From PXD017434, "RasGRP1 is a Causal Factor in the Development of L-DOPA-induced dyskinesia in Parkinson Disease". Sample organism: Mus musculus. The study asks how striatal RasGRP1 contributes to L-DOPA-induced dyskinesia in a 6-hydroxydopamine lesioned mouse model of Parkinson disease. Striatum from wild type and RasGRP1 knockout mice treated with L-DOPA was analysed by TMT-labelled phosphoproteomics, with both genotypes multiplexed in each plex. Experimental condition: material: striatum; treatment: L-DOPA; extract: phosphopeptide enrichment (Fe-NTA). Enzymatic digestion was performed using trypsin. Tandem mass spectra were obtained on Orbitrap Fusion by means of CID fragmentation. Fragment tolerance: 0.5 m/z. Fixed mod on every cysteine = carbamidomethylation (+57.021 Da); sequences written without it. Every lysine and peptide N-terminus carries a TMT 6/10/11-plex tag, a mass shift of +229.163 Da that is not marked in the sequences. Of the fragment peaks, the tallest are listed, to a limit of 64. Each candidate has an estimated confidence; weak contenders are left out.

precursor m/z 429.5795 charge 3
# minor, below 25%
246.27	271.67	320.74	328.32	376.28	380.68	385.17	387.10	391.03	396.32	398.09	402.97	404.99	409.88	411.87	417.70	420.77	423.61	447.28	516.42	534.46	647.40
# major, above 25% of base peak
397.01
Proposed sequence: RSS(ph)LSAK
Probability correct: 0.50
Runners-up: RS(ph)SLSAK - 0.45
Positional isomers that this scan does not fully resolve.
Taxon: Mus musculus
Precursor neutral mass: 1285.717 Da
What each peak is for the leading candidate: b3-H3PO4²⁺ = 271.67, b4-H3PO4²⁺ = 328.32, y1 = 376.28, p-H3PO4³⁺ = 397.01, b5-H2O²⁺ = 411.87, p-H2O³⁺ = 423.61, y2 = 447.28, y3 = 534.46